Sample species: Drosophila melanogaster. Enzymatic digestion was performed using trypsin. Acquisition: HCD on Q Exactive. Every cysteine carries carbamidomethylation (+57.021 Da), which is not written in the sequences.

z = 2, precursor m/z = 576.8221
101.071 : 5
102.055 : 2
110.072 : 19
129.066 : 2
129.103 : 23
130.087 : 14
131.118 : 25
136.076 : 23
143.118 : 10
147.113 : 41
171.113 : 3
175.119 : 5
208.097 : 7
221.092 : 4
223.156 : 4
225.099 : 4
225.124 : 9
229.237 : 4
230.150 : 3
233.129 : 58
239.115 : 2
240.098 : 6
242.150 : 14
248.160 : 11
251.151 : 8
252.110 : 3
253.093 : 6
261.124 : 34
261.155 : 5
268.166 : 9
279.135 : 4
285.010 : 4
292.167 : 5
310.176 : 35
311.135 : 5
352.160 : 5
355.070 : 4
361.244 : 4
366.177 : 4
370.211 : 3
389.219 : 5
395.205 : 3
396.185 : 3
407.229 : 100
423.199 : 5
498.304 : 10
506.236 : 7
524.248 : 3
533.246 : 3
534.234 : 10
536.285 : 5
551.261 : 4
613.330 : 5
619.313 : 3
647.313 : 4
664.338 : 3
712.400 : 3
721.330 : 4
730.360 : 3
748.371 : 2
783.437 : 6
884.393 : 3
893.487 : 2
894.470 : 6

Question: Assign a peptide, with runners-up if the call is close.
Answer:
1) LQQAVDHLTK, 0.99

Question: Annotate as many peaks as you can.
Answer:
ion	m/z
y_1	147.113
y_2	248.160
y_3	361.244
y_4	498.304
y_5	613.330
y_6	712.400
y_7	783.437
b_2	242.150
b_3	370.211
y_1-H2O	129.103
y_1-NH3	130.087
y_2-H2O	230.150
y_8-H2O	893.487
y_8-NH3	894.470
b_2-NH3	225.124
int. VDH	352.160
int. DHL	366.177
int. AVDH	423.199
Imm-Q	101.071
Imm-H	110.072

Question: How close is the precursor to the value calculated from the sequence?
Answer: theoretical_mz=576.8222; error=-0.2 ppm.

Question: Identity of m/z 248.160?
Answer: The signal at m/z 248.160 corresponds to y_2, namely the last 2 residues (TK), charge 1+.

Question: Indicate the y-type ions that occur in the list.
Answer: y1, y2, y3, y4, y5, y6 and y7.

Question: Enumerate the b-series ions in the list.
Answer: b2 and b3.